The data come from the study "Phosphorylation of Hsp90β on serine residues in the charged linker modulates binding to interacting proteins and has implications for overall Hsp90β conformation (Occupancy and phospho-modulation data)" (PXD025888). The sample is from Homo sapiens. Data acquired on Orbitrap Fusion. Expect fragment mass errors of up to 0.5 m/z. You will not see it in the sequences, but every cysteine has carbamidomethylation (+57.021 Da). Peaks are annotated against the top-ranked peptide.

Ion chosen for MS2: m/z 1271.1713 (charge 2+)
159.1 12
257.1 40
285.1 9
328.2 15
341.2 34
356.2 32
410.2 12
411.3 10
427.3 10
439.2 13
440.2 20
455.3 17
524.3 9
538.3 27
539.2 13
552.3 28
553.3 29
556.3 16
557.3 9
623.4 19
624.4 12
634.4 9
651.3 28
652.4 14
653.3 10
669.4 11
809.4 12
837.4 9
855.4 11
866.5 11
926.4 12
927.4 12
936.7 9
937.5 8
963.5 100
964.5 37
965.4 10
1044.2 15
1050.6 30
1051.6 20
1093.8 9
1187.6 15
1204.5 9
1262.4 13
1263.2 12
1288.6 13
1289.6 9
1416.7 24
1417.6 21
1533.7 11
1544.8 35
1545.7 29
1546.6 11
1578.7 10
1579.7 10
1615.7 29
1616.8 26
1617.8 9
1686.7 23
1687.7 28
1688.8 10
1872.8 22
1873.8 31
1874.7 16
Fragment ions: y_2 +WK[Label:13C(6)15N(2)] (341.2), y_3 +V (440.2), y_4 +L (553.3), y_7 +PTD (866.5), y_8 +P (963.5), y_9 +S (1050.6), y_10 +H (1187.6), y_11 +T (1288.6), y_13 +GA (1416.7), y_15 +GA (1544.8), y_16 +A (1615.7), y_17 +A (1686.7), y_20^2+ +TIW (1044.2), y_21^2+ +V (1093.8), b_3 +AGQ (257.1), b_4 +V (356.2), b_5 +V (455.3), b_6 +T (556.3), b_7 +I (669.4), b_8 +W (855.4), b_9 +A (926.4), b_17 (1578.7), b_20 +PPT (1873.8), b_6-H2O (538.3), b_8-H2O (837.4), a_4 (328.2), a_5 (427.3), b_7-H2O or y_5-NH3 (651.3), prec-H2O^2+ (1262.4), imm W (159.1), y_8 13C (964.5), y_9 13C (1051.6), y_11 13C (1289.6), y_13 13C (1417.6), y_15 13C (1545.7), b_17 13C (1579.7), y_16 13C (1616.8), y_17 13C (1687.7), b_20 13C (1874.7)
Peptide candidates:
1) AGQVVTIWAAGAGATHSPPTDLVWK[Label:13C(6)15N(2)], 0.99
Mods: a heavy SILAC label on K25
Molecular formula: C110[13C]6H177N29[15N]2O33
Monoisotopic mass: 2540.3267 Da
Matched intensity: 74%
Protein's organism: Homo sapiens
Observed mass: 2540.328 Da
Order not shown by the fragments: A1-Q3, G11-A12, G13-A14, P19-T20, W24-K25